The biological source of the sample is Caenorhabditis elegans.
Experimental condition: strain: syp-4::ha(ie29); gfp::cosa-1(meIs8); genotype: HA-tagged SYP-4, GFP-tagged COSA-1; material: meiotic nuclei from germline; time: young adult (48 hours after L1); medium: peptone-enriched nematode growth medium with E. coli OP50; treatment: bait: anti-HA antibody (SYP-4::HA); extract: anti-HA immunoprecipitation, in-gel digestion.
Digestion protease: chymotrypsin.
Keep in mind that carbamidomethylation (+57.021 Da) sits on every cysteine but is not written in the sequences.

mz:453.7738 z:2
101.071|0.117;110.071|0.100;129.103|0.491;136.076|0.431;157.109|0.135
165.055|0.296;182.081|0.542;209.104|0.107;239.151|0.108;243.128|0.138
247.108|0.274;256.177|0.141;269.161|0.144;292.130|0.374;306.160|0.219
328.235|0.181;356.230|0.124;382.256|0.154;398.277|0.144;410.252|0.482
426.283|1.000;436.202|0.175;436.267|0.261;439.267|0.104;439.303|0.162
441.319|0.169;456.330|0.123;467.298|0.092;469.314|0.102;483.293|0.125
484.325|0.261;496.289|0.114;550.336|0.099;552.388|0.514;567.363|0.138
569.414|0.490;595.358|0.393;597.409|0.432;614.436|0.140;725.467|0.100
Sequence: KAKGVLQY [confident]
Modified residues: none | Chemical formula: C42H71N11O11 | Calculated mass: 905.5335 Da | Intensity explained: 35% | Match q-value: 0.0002 | Protein: Delta(12) fatty acid desaturase fat-2 (fat-2, G5EGA5) | Residues: 356-363 | Species: Caenorhabditis elegans | Observed mass: 905.533 Da | Residues whose order the peaks leave open: K1-K3, G4-V5
Assigned peaks:
* 182.08 = y1 +Y
* 328.24 = b3 +KAK
* 484.33 = b5 +GV
* 597.41 = b6 +L
* 725.47 = b7 +Q
* 292.13 = y2-H2O
* 467.30 = b5-NH3
* 456.33 = a5
* 569.41 = a6
* 356.23 = int(AKGV)
* 398.28 = int(KGVL)
* 101.07 = imm. Q
* 136.08 = imm. Y